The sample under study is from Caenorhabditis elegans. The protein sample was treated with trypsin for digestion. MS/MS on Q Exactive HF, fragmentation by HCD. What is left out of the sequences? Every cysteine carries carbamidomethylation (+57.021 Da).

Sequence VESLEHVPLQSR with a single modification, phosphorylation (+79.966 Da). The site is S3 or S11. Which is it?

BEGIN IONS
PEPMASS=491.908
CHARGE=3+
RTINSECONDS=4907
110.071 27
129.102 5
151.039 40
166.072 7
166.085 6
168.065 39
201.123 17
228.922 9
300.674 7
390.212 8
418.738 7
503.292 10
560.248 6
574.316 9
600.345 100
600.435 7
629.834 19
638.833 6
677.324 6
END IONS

Ion(s) y3 at 390.212, y4 at 503.292 and y5 at 600.345: match for S3, no match for S11. VES[Phospho]LEHVPLQSR, with S3 as the site.

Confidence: firm
Marked peaks:
110.071: H immonium
201.123: a2
300.674: y5(2+)
390.212: y3
418.738: y7(2+)
503.292: y4
574.316: y10-98(2+)
600.345: y5
638.833: y11-98(2+)
677.324: b6-98